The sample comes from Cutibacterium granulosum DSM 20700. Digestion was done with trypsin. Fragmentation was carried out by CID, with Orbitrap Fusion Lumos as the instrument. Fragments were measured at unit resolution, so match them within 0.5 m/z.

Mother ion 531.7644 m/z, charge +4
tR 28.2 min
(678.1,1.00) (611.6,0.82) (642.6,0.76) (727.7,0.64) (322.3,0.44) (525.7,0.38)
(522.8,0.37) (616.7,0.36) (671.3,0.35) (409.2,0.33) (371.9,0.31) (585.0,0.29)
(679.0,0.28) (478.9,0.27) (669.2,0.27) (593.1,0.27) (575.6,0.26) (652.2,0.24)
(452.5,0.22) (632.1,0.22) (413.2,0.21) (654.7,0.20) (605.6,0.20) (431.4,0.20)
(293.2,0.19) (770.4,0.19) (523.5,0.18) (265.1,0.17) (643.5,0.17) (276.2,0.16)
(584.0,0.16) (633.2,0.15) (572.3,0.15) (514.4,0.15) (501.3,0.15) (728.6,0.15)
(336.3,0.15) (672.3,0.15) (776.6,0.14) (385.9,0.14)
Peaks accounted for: y8²⁺ 431.4, y11²⁺ 585.0, y12²⁺ 642.6, y13²⁺ 678.1, y13³⁺ 452.5, y14²⁺ 727.7, y18³⁺ 611.6, b2 293.2, b4 501.3, b5 572.3, b6 671.3, b7 770.4, b7²⁺ 385.9, b9²⁺ 478.9, a2 265.1, b6²⁺ or a3 336.3, b6 13C 672.3
First choice: YEAHAVVADVAHTGFTGHNK
Confidence in the match: 0.99
Elemental formula: C94H138N28O29; Calculated mass: 2123.0185 Da; Precursor error: +4.7 ppm; Share of listed intensity explained: 51%; Cleavages seen: 8 of 19; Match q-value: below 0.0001; Taxon: Cutibacterium granulosum